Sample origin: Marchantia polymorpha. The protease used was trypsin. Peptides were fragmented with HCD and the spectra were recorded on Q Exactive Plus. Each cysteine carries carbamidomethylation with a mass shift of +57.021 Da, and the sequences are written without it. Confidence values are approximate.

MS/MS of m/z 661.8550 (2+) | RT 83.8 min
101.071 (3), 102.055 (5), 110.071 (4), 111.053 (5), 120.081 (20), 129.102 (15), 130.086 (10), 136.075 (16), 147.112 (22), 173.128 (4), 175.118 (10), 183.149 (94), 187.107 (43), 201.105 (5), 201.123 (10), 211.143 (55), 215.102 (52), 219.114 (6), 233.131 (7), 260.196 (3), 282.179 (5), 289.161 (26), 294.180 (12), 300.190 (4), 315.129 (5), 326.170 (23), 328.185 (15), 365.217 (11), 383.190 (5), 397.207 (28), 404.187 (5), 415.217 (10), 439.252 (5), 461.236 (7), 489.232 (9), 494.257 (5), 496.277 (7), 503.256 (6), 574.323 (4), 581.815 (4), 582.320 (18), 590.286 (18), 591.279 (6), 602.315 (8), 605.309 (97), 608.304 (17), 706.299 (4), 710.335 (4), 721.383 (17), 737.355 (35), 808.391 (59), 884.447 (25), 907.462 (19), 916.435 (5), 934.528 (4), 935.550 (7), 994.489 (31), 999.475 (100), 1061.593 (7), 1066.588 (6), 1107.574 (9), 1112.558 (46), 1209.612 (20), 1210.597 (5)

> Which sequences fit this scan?
IPIDYINEAFK
Chance of being right: 99%

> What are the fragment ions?
y1 at 147.112, y2 at 294.180, y3 at 365.217, y4 at 494.257, y5 at 608.304, y6 at 721.383, y7 at 884.447, y8 at 999.475, y9 at 1112.558, y10 at 1209.612, y10(2+) at 605.309, b2 at 211.143, b4 at 439.252, b5 at 602.315, y1-H2O at 129.102, y1-NH3 at 130.086, y5-H2O at 590.286, y5-NH3 at 591.279, a2 at 183.149, a5 at 574.323, internal-NEA at 315.129, internal-PID at 326.170, internal-PIDY at 489.232, Imm-E at 102.055, Imm-F at 120.081, Imm-Y at 136.075

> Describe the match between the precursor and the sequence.
The theoretical m/z is 661.8532, which gives an error of +2.8 ppm.

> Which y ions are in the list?
y1, y2, y3, y4, y5, y6, y7, y8, y9 and y10.

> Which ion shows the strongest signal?
m/z 999.475 is assigned as y8, that is, the last 8 residues (DYINEAFK), charge 1+.

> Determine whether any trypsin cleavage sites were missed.
The peptide contains none.